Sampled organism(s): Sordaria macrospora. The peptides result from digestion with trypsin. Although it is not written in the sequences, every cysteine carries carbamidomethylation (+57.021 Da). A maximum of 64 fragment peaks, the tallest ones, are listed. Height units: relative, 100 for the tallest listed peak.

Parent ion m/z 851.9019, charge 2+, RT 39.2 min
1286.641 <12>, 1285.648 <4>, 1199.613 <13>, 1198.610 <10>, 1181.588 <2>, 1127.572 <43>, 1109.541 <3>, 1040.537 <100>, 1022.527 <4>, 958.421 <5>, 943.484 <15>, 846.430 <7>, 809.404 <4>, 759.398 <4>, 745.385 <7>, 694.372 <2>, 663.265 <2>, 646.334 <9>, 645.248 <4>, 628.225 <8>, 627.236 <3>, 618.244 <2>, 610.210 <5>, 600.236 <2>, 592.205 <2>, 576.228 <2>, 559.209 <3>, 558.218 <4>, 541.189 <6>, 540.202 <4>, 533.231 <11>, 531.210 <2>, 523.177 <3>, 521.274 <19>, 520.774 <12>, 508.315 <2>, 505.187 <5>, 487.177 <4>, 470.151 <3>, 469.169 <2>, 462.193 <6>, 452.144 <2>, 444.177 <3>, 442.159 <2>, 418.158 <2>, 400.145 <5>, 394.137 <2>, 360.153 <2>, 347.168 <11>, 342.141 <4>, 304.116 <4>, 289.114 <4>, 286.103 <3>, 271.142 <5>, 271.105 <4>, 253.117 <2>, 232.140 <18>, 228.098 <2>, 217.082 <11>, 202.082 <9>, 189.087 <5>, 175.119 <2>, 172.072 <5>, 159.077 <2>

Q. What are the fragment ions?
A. 159.077 -> int(SA), 175.119 -> y1, 189.087 -> a2, 202.082 -> int(SN), 217.082 -> b2, 232.140 -> y2, 271.105 -> int(SNS-H2O), 286.103 -> b3-H2O, 289.114 -> int(SNS), 304.116 -> b3, 347.168 -> y3, 360.153 -> int(SNSA), 400.145 -> b4-H2O, 418.158 -> b4, 444.177 -> y4-H2O, 462.193 -> y4, 487.177 -> b5-H2O, 505.187 -> b5, 508.315 -> int(PPSLL), 520.774 -> y10^2, 533.231 -> y5, 558.218 -> b6-H2O, 559.209 -> b6-NH3, 576.228 -> b6, 645.248 -> b7-H2O, 663.265 -> b7, 759.398 -> y7, 846.430 -> y8, 943.484 -> y9, 1022.527 -> y10-H2O, 1040.537 -> y10, 1127.572 -> y11, 1181.588 -> y12-NH3, 1198.610 -> y12, 1199.613 -> y12+i, 1285.648 -> y13

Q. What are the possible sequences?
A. SESNSASPPSLLADDGR [very high, 99%]

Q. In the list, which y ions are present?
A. y1, y2, y3, y4, y5, y7, y8, y9, y10, y11, y12 and y13.

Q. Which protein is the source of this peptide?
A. FAD-binding PCMH-type domain-containing protein (SMACR_09130, A0A8S8ZHL6), residues 575 to 591.

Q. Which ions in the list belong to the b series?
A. b2, b3, b4, b5, b6 and b7.

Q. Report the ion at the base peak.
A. The ion y10 gives the peak at m/z 1040.537; it corresponds to the last 10 residues (PPSLLADDGR), charge 1+.